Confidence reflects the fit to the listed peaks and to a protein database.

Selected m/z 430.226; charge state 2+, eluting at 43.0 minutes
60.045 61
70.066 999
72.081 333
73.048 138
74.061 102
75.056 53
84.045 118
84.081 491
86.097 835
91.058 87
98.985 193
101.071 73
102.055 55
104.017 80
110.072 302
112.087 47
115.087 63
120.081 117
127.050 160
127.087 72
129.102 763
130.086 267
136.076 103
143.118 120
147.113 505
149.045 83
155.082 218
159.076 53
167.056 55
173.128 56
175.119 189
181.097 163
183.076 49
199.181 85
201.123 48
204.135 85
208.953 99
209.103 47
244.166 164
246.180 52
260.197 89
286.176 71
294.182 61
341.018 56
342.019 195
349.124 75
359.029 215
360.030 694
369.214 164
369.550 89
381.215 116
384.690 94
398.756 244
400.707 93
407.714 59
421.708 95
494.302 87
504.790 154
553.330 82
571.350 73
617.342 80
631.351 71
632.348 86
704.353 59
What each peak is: y1+ +K 147.113, y2+ +F 294.182, y3+ +S 381.215, y4+ +L 494.302, y5+ +H 631.351, y1-H2O+ 129.102, y1-NH3+ 130.086, b3-NH3+ 349.124, precursor-NH3++ 421.708, Imm-S 60.045, Imm-K-NH3 84.081, Imm-L/I 86.097, Imm-H 110.072, Imm-F 120.081
Proposed peptides:
1. [Carbamidomethyl]-NGHLSFK | 0.65
Measured neutral mass: 858.437 Da

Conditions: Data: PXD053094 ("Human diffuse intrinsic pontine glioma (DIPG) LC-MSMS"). The sample comes from Homo sapiens. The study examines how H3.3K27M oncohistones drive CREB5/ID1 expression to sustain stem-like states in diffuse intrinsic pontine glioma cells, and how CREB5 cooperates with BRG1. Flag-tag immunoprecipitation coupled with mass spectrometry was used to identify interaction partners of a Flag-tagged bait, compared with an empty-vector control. Experimental condition: material: anti-Flag immunoprecipitate from whole-cell lysate; extract: Flag affinity pull-down, SDS-PAGE gel bands. Protein cleavage by trypsin. Fragmentation: HCD; instrument: Q Exactive HF.